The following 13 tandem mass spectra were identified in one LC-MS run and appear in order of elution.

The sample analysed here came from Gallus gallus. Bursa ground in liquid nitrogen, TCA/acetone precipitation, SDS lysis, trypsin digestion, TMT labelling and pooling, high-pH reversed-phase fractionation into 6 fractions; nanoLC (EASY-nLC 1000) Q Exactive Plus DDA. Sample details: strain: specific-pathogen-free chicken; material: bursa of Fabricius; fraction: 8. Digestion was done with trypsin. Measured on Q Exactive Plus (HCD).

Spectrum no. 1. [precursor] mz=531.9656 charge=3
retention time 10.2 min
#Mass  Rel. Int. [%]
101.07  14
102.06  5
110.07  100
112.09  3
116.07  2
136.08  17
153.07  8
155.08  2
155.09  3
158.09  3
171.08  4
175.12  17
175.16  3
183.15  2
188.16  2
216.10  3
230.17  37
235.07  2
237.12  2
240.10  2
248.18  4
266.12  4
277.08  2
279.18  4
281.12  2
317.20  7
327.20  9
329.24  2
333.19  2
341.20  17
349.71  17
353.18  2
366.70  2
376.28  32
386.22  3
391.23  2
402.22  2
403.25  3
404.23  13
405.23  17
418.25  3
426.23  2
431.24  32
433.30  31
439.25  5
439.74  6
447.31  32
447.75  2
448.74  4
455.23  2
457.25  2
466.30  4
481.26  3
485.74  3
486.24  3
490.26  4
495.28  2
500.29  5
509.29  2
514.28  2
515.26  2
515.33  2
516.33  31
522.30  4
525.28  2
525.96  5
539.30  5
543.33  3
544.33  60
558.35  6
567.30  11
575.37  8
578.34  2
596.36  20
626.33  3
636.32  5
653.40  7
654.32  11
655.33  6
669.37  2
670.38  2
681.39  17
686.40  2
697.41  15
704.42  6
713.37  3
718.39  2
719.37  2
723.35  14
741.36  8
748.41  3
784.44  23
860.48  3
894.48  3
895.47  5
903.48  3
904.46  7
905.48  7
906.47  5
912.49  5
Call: [TMT6plex]-SNIHQSTYGK[TMT6plex] picked at isotope +1 - confident, 99%
Elemental formula: C64[13C]8H115N17[15N]2O21; Theoretical neutral mass: 1591.8724 Da; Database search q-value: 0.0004; Stretches of unproven order: none
Explained peaks:
101.07,Q immonium
110.07,H immonium
136.08,Y immonium
216.10,internal QS
230.17,cleaved tag
266.12,internal HQ
317.20,b1
341.20,b4 2+
376.28,y1
403.25,a2
405.23,b5 2+
426.23,y9 3+
431.24,b2
433.30,y2
439.74,b6-H2O 2+
447.75,y6-H2O 2+
448.74,b6 2+
490.26,b7-H2O 2+
516.33,a3
525.28,y7 2+
525.96,prec-NH3 3+
544.33,b3
596.36,y3
653.40,a4
681.39,b4
697.41,y4
784.44,y5
894.48,y6-H2O
895.47,y6-NH3
912.49,y6

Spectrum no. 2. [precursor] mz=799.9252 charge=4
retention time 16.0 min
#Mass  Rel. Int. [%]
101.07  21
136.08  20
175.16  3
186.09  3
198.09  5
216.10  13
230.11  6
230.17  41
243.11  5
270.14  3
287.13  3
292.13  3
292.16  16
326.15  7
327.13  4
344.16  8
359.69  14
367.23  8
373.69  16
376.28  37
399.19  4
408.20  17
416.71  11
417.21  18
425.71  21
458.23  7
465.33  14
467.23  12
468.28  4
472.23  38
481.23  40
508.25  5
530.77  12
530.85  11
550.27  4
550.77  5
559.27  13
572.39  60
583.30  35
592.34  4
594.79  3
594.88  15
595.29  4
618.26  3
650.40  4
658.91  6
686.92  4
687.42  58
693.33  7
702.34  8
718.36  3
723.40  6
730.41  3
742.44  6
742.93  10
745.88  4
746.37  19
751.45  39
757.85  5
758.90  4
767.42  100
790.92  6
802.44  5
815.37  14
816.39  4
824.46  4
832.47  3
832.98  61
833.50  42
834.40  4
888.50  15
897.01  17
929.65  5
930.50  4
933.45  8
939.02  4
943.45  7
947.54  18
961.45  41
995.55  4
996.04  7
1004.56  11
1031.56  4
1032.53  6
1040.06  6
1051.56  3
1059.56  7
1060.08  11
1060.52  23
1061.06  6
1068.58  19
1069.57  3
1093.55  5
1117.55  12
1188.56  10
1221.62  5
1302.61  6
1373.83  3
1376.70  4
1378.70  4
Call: [TMT6plex]-HTDYSQVGANTQYQGQQMK[TMT6plex]PVK[TMT6plex] picked at isotope +1 - confident, 99%
Elemental formula: C131[13C]12H226N35[15N]3O42S; Theoretical neutral mass: 3194.6751 Da; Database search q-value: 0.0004; Stretches of unproven order: P20-V21
Explained peaks:
101.07,Q immonium
136.08,Y immonium
186.09,internal AN
198.09,internal SQ-H2O
216.10,internal SQ
230.11,internal TQ
230.17,cleaved tag
243.11,internal GAN
287.13,internal ANT
292.13,internal QY
292.16,b3 2+
326.15,internal NTQ-H2O
344.16,internal NTQ
367.23,b1
373.69,b4 2+
376.28,y1
408.20,b5-H2O 2+
417.21,b5 2+
465.33,y4 2+
468.28,b2
472.23,b6-H2O 2+
481.23,b6 2+
530.77,b7 2+
530.85,y5 2+
550.27,b8-H2O 2+
550.77,b8-NH3 2+
559.27,b8 2+
572.39,y3
583.30,b3
594.79,b9 2+
594.88,y6 2+
595.29,b9 2+ 13C
650.40,y7-NH3 2+
658.91,y7 2+
687.42,y8 2+
693.33,b11-H2O 2+
702.34,b11 2+
742.93,y9-NH3 2+
746.37,b4
751.45,y9 2+
757.85,b12-NH3 2+
824.46,y10-NH3 2+
832.98,y10 2+
888.50,y11-NH3 2+
897.01,y11 2+
929.65,y4
933.45,a6
939.02,y12-NH3 2+
943.45,b6-H2O
947.54,y12 2+
961.45,b6
995.55,y13-H2O 2+
996.04,y13-NH3 2+
1004.56,y13 2+
1031.56,y14-NH3 2+
1032.53,a7
1040.06,y14 2+
1060.08,y15-NH3 2+
1060.52,b7
1068.58,y15 2+
1117.55,b8
1302.61,b10
1373.83,y8

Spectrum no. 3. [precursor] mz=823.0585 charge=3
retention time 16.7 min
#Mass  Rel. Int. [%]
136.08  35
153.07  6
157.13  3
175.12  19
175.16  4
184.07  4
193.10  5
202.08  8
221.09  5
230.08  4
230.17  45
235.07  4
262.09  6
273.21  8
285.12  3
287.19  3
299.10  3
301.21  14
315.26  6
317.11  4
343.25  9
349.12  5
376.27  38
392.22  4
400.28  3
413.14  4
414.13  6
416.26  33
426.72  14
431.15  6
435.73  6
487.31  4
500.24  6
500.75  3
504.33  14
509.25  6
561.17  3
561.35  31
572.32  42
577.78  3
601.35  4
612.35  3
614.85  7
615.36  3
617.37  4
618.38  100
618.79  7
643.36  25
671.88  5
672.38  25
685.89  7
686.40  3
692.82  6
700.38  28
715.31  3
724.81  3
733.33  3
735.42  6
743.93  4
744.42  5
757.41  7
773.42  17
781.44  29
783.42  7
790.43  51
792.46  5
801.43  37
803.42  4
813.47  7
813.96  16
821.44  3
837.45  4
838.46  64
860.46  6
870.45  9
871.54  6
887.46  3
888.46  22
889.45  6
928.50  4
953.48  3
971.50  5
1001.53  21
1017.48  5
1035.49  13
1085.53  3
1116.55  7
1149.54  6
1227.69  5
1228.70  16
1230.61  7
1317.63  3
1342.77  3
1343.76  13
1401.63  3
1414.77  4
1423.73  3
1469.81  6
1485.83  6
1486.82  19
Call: [TMT6plex]-IGGDAGTSM[Oxidation]NSNDYGYGGQK[TMT6plex] picked at isotope +1 - confident, 99%
Elemental formula: C97[13C]8H162N26[15N]2O38S; Theoretical neutral mass: 2465.1535 Da; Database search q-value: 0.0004; Stretches of unproven order: G3-D4, S11-N12
Explained peaks:
136.08,Y immonium
184.07,internal NS-H2O
193.10,internal YG-CO
202.08,internal NS
221.09,internal YG
230.08,internal ND
230.17,cleaved tag
235.07,internal SM[Oxidation]
262.09,internal M[Oxidation]N
299.10,internal SND-H2O
315.26,a1
317.11,internal SND
343.25,b1
349.12,internal SM[Oxidation]N
376.27,y1
400.28,b2
431.15,internal NSND
487.31,y2-NH3
504.33,y2
561.35,y3
572.32,b4
601.35,y4-NH3
615.36,a5
618.38,y4
643.36,b5
700.38,b6
781.44,y5
783.42,b7-H2O
801.43,b7
821.44,y6-NH3
838.46,y6
860.46,a8
870.45,b8-H2O
888.46,b8
971.50,b9-CH4SO
1001.53,y7
1017.48,b9-H2O
1035.49,b9
1085.53,b10-CH4SO
1116.55,y8
1149.54,b10
1317.63,y10
1401.63,b13-CH4SO

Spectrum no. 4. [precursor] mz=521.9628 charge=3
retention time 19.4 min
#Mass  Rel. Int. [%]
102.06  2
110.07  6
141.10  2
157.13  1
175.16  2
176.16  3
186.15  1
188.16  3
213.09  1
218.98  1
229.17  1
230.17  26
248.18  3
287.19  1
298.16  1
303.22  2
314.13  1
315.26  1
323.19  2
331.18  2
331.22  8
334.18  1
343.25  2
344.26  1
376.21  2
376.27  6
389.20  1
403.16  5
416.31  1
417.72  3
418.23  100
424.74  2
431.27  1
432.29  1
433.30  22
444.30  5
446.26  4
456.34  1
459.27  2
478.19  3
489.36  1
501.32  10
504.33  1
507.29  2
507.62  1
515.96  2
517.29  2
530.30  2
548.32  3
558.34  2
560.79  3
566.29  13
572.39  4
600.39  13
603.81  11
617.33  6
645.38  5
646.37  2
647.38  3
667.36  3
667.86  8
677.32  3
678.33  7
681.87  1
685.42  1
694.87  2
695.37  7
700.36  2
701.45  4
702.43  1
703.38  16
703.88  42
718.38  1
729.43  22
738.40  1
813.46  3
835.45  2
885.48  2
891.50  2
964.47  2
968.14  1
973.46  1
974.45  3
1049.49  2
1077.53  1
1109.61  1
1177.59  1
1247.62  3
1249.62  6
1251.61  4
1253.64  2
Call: [TMT6plex]-TLGVEPAPDGK[TMT6plex] plus a sodium ion in place of a proton (+21.982 Da), site not determined - fairly confident, 90%
Explained peaks:
102.06,E immonium
230.17,cleaved tag
303.22,a1
331.22,b1
334.18,y4 2+
376.27,y1
403.16,internal PAPD[Cation:Na]
416.31,a2
418.23,y6 2+
433.30,y2
444.30,b2
501.32,b3
515.96,prec-H2O 3+
560.79,y9 2+
572.39,a4
600.39,b4
617.33,y10 2+
667.36,y4
729.43,b5
738.40,y5
835.45,y6

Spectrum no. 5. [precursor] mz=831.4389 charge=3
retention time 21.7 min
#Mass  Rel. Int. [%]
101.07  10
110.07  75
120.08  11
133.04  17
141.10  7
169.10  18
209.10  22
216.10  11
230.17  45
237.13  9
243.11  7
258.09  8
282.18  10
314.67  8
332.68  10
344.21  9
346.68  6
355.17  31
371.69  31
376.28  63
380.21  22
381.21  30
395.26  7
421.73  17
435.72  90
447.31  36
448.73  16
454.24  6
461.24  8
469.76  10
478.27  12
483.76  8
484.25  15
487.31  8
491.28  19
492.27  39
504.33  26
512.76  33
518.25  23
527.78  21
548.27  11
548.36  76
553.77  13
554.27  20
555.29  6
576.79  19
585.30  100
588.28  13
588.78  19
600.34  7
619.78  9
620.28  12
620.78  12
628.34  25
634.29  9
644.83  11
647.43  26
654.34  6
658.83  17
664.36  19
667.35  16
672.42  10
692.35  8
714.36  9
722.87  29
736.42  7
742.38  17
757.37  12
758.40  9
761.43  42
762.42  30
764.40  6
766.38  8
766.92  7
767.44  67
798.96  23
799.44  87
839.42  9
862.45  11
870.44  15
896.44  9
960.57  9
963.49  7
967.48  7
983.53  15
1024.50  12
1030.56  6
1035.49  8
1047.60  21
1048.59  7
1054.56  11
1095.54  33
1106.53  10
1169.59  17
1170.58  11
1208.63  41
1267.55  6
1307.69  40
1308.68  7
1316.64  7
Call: [TMT6plex]-NFHNQLADFQSQANVTAK[TMT6plex] picked at isotope +1 - fairly confident, 95%
Elemental formula: C104[13C]8H173N29[15N]2O33; Theoretical neutral mass: 2490.3021 Da; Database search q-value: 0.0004; Stretches of unproven order: Q12-N14
Explained peaks:
101.07,Q immonium
110.07,H immonium
120.08,F immonium
216.10,internal QS
230.17,cleaved tag
243.11,internal NQ
314.67,b3 2+
344.21,b1
371.69,b4 2+
376.28,y1
435.72,b5 2+
447.31,y2
483.76,b6-NH3 2+
491.28,b2
492.27,b6 2+
527.78,b7 2+
548.36,y3
576.79,b8-NH3 2+
585.30,b8 2+
600.34,a3
628.34,b3
647.43,y4
658.83,b9 2+
742.38,b4
757.37,b11-H2O 2+
766.38,b11 2+
870.44,b5
960.57,y7
983.53,b6
1047.60,y8
1054.56,b7
1169.59,b8

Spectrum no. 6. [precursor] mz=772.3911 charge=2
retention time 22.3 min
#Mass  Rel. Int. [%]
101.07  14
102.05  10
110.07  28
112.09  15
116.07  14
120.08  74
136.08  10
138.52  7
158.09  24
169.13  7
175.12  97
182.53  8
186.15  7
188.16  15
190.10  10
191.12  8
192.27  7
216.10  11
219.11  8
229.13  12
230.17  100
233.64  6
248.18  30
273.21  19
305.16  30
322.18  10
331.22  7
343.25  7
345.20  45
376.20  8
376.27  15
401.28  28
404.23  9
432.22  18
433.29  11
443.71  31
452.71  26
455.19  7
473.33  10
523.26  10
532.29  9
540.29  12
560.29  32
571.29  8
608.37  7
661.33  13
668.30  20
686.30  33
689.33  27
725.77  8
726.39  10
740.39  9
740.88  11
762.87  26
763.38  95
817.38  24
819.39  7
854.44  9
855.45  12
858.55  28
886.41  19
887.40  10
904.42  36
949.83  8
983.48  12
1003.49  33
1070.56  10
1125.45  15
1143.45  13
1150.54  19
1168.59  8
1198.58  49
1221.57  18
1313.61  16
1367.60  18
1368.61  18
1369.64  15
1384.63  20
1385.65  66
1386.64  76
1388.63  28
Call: [TMT6plex]-DSQEQSVFAFR picked at isotope +1 - confident, 99%
Elemental formula: C65[13C]4H104N17[15N]O22; Theoretical neutral mass: 1541.7677 Da; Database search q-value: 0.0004; Stretches of unproven order: none
Explained peaks:
101.07,Q immonium
102.05,E immonium
112.09,R-NH3 immonium
120.08,F immonium
158.09,y1-NH3
175.12,y1
191.12,internal FA-CO
216.10,internal SQ
219.11,internal FA
230.17,cleaved tag
305.16,y2-NH3
322.18,y2
345.20,b1
376.20,y3-NH3
404.23,a2
432.22,b2
523.26,y4-NH3
532.29,a3
540.29,y4
560.29,b3
661.33,a4
689.33,b4
726.39,y6
762.87,prec-H2O 2+
763.38,prec-NH3 2+
817.38,b5
854.44,y7
855.45,y7 13C
886.41,b6-H2O
887.40,b6-NH3
904.42,b6
983.48,y8
1003.49,b7
1150.54,b8
1198.58,y10
1221.57,b9

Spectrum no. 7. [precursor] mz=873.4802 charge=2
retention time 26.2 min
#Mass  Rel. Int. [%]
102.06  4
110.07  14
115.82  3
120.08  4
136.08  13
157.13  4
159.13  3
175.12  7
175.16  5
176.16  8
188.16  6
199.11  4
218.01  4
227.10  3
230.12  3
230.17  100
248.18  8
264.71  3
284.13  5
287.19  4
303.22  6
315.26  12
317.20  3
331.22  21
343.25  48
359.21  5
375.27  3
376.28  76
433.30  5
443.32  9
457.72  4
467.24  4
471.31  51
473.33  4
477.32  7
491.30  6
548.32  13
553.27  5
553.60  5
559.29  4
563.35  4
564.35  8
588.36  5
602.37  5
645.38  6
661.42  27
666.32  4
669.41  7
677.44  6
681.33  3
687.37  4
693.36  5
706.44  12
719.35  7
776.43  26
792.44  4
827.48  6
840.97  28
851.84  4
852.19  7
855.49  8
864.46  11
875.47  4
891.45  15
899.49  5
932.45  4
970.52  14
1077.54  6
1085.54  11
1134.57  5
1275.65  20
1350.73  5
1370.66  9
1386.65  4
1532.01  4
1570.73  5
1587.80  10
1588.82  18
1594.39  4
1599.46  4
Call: [TMT6plex]-LQPTWN[Deamidated]DLGDK[TMT6plex] - confident, 99%
Elemental formula: C73[13C]8H126N16[15N]2O24; Theoretical neutral mass: 1744.9401 Da; Error: +3.3 ppm; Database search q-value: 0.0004; Stretches of unproven order: P3-T4
Explained peaks:
199.11,internal PT
230.17,cleaved tag
315.26,a1
343.25,b1
376.28,y1
443.32,a2
471.31,b2
491.30,y2
548.32,y3
669.41,b4
855.49,b5
970.52,b6
1077.54,y7
1085.54,b7
1275.65,y9

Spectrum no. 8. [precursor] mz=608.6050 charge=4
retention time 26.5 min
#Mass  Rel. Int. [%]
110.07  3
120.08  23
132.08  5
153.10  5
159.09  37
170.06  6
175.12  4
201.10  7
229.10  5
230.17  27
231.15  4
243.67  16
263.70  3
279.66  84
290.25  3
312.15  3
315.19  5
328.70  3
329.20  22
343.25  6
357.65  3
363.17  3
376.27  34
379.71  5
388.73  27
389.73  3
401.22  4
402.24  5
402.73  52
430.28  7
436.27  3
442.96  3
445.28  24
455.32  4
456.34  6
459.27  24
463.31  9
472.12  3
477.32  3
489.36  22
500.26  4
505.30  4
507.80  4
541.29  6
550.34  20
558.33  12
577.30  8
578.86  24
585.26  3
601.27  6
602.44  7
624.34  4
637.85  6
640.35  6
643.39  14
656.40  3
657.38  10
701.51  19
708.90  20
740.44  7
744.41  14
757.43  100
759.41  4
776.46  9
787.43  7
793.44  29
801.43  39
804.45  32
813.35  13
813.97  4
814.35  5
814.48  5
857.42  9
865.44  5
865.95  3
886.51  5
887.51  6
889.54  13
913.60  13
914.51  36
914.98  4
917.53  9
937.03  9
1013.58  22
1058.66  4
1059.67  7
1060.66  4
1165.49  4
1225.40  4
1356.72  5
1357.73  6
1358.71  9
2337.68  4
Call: [TMT6plex]-RGDVFIPMESRPDVILK[TMT6plex] picked at isotope +1 - confident, 99%
Elemental formula: C104[13C]8H186N26[15N]2O29S; Theoretical neutral mass: 2429.3870 Da; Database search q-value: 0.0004; Stretches of unproven order: R1-D3, S10-R11, P12-D13
Explained peaks:
120.08,F immonium
201.10,internal PM-CO
229.10,internal PM
230.17,cleaved tag
279.66,b3 2+
312.15,internal PDV
329.20,b4 2+
376.27,y1
402.73,b5 2+
459.27,b6 2+
489.36,y2
505.30,y11 3+
507.80,b7 2+
541.29,b3-NH3
558.33,b3
577.30,b13 3+
578.86,y8 2+
601.27,internal PMESR
602.44,y3
637.85,b9 2+
640.35,b4-NH3
643.39,y9 2+
657.38,b4
701.51,y4
708.90,y10 2+
757.43,y11 2+
759.41,b11 2+
776.46,a5
787.43,b5-NH3
804.45,b5
813.97,y12 2+
814.48,y12 2+ 13C
865.44,b13 2+
887.51,y13 2+
889.54,a6
913.60,y6
914.98,b14 2+
917.53,b6
937.03,y14 2+

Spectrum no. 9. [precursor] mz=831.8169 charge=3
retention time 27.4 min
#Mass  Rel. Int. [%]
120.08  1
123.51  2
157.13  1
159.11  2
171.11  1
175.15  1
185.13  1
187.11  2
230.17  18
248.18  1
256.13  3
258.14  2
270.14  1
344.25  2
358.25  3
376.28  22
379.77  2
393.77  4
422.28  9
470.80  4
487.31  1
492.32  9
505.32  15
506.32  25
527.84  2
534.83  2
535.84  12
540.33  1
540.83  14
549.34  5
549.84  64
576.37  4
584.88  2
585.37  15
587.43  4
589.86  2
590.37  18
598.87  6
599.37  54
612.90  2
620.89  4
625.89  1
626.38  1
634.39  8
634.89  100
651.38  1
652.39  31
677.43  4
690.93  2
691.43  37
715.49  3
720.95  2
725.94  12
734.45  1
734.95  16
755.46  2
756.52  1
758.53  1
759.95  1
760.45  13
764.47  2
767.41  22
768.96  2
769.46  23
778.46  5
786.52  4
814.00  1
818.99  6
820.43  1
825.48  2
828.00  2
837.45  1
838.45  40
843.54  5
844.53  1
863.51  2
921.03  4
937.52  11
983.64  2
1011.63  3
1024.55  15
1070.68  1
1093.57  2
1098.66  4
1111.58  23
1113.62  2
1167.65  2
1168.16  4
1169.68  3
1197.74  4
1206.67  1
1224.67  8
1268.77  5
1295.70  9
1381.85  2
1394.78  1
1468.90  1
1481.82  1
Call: [TMT6plex]-K[TMT6plex]QAGPASVALSSVADFEK[TMT6plex] picked at isotope +1 - confident, 99%
Elemental formula: C103[13C]12H189N24[15N]3O33; Theoretical neutral mass: 2491.4255 Da; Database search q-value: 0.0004; Stretches of unproven order: none
Explained peaks:
120.08,F immonium
187.11,internal SV
230.17,cleaved tag
256.13,internal PAS
258.14,internal ASV
358.25,b2 2+
376.28,y1
393.77,b3 2+
422.28,b4 2+
470.80,b5 2+
487.31,y2-H2O
505.32,y2
506.32,b6 2+
540.83,b7-H2O 2+
549.84,b7 2+
587.43,b1
590.37,b8-H2O 2+
599.37,b8 2+
625.89,b9-H2O 2+
626.38,b9-NH3 2+
634.89,b9 2+
652.39,y3
691.43,b10 2+
715.49,b2
725.94,b11-H2O 2+
734.95,b11 2+
758.53,a3
767.41,y4
769.46,b12-H2O 2+
778.46,b12 2+
786.52,b3
818.99,b13-H2O 2+
820.43,y5-H2O
825.48,prec-H2O 3+
828.00,b13 2+
838.45,y5
843.54,b4
863.51,b14 2+
921.03,b15 2+
937.52,y6
983.64,a6
1011.63,b6
1024.55,y7
1093.57,y8-H2O
1098.66,b7
1111.58,y8
1197.74,b8
1224.67,y9
1268.77,b9
1295.70,y10
1381.85,b10
1394.78,y11

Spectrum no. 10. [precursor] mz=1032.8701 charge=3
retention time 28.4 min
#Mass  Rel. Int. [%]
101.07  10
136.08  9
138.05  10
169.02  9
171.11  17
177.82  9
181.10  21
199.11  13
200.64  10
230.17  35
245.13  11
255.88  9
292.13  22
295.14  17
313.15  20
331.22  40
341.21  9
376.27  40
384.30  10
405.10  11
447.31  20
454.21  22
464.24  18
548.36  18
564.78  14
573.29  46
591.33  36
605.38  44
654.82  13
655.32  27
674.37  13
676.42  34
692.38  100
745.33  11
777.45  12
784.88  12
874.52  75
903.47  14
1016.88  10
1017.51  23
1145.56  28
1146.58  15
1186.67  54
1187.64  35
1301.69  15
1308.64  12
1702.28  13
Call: [TMT6plex]-TPYTPNNQYQMLLDPTNPTAGTAK[TMT6plex] picked at isotope +2 - confident, 99%
Elemental formula: C131[13C]8H218N32[15N]2O43S; Theoretical neutral mass: 3093.5847 Da; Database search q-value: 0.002; Stretches of unproven order: P2-Y3, P5-N6, Q8-Y9, Q10-L13, P15-N17, P18-T19
Explained peaks:
101.07,Q immonium
136.08,Y immonium
171.11,internal TP-CO
181.10,internal TP-H2O
199.11,internal TP
230.17,cleaved tag
245.13,internal ML
292.13,internal QY
295.14,internal TPN-H2O
313.15,internal TPN
331.22,b1
376.27,y1
447.31,y2
454.21,internal PNNQ
548.36,y3
591.33,b3
605.38,y4
674.37,b4-H2O
676.42,y5
692.38,b4
745.33,internal PNNQYQ
874.52,y7
903.47,b6
1017.51,b7
1186.67,y10
1301.69,y11
1308.64,b9

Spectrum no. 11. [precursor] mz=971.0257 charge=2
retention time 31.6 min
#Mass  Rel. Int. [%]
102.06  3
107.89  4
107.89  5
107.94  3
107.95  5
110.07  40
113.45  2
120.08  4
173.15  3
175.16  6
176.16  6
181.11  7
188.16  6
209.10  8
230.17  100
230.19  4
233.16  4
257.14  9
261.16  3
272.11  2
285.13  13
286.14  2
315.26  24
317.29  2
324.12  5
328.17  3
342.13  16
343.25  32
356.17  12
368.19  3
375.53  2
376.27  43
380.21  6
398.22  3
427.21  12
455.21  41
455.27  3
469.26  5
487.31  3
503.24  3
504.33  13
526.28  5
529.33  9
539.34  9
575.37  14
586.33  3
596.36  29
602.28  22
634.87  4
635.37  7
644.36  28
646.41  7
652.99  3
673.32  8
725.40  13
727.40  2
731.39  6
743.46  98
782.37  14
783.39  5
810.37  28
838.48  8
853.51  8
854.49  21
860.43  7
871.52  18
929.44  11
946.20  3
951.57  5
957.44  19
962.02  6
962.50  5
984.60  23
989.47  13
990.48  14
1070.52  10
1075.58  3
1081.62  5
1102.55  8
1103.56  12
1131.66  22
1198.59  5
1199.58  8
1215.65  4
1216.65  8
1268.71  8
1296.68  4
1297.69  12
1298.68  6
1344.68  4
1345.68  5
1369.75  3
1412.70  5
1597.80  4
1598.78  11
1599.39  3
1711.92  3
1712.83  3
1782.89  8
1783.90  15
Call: [TMT6plex]-IWDSEELLEGYK[TMT6plex] picked at isotope +1 - confident, 99%
Elemental formula: C84[13C]8H140N16[15N]2O27; Theoretical neutral mass: 1939.0344 Da; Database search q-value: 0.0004; Stretches of unproven order: none
Explained peaks:
102.06,E immonium
230.17,cleaved tag
315.26,a1
343.25,b1
376.27,y1
529.33,b2
539.34,y2
596.36,y3
644.36,b3
725.40,y4
731.39,b4
838.48,y5
860.43,b5
951.57,y6
962.02,prec-NH3 2+
989.47,b6
990.48,b6 13C
1102.55,b7
1215.65,b8
1216.65,b8 13C
1296.68,y9
1297.69,y9 13C
1344.68,b9
1345.68,b9 13C
1597.80,y11

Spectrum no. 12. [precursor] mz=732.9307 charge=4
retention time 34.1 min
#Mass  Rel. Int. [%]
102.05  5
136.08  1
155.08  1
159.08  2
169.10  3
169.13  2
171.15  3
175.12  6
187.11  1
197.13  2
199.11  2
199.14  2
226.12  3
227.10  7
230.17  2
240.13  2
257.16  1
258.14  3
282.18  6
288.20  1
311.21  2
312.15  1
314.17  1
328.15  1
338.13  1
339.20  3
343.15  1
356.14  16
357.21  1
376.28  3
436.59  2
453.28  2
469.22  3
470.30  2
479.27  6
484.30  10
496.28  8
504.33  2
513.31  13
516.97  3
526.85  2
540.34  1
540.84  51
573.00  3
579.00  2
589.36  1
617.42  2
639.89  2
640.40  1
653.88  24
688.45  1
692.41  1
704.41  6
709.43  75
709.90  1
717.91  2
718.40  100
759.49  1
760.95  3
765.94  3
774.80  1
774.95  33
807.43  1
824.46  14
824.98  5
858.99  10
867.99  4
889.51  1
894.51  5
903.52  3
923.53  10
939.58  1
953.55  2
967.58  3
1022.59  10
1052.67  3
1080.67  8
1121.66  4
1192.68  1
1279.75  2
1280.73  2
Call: [TMT6plex]-GRPVGTAVLPEELVSAVVVDPVPGAIR picked at isotope +2 - confident, 99%
Elemental formula: C129[13C]4H225N34[15N]O38; Theoretical neutral mass: 2925.6854 Da; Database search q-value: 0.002; Stretches of unproven order: G1-P3, V4-V8, V14-S15, P21-V22, P23-A25
Explained peaks:
102.05,E immonium
155.08,internal PG
159.08,internal GT
169.10,internal VS-H2O
169.13,internal PV-CO
171.15,internal VV-CO
175.12,y1
187.11,internal VS
197.13,internal PV
199.11,internal PE-CO
199.14,internal VV
226.12,internal PGA
227.10,internal PE
230.17,cleaved tag
240.13,internal VGT-H2O
257.16,y5 2+
258.14,internal VGT
288.20,y2
311.21,b4-H2O 2+
312.15,internal VDP
314.17,internal VVD
338.13,internal PEE-H2O
339.20,internal PGAI
356.14,internal PEE
357.21,internal VSAV
469.22,internal LPEE
484.30,b8 2+
496.28,y5-NH3
513.31,y5
540.34,b3
540.84,b9 2+
589.36,b10 2+
653.88,b11 2+
692.41,y7-NH3
709.43,y7
718.40,b12 2+
765.94,b13-H2O 2+
774.95,b13 2+
807.43,y8-NH3
824.46,y8
858.99,b15-H2O 2+
867.99,b15 2+
894.51,b16-H2O 2+
903.52,b16 2+
923.53,y9
967.58,b8
1022.59,y10
1052.67,a9
1080.67,b9
1121.66,y11

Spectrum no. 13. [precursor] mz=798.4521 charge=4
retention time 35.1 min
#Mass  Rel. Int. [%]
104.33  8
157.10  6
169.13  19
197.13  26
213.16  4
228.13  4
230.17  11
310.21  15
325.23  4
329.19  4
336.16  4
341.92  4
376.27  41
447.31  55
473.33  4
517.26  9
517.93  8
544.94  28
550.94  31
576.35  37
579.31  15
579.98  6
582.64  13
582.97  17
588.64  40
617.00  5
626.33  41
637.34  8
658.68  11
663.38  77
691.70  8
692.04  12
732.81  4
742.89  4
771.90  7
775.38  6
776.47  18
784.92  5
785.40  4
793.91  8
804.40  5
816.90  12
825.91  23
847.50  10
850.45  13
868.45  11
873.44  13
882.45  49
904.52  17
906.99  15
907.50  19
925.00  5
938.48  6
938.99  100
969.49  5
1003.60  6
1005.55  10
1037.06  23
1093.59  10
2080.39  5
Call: [TMT6plex]-AM[Oxidation]ESHK[TMT6plex]DEFTIIPVLVGALSEAK[TMT6plex] picked at isotope +2 - fairly confident, 95%
Elemental formula: C135[13C]12H241N30[15N]3O42S; Theoretical neutral mass: 3187.7771 Da; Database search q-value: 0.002; Stretches of unproven order: A1-D7, E8-F9
Explained peaks:
157.10,internal VG
169.13,internal PV-CO
197.13,internal PV
213.16,internal VL
228.13,internal VGA
230.17,cleaved tag
310.21,internal IPV
376.27,y1
447.31,y2
517.26,b9 3+
550.94,b10 3+
576.35,y3
588.64,b11 3+
626.33,b12 3+
637.34,b7 2+
658.68,b13 3+
663.38,y4
691.70,b14 3+
692.04,b14 3+ 13C
775.38,b9 2+
776.47,y5
816.90,b10-H2O 2+
825.91,b10 2+
847.50,y6
873.44,b11-H2O 2+
882.45,b11 2+
904.52,y7
938.99,b12 2+
1003.60,y8
1037.06,b14 2+
1093.59,b15 2+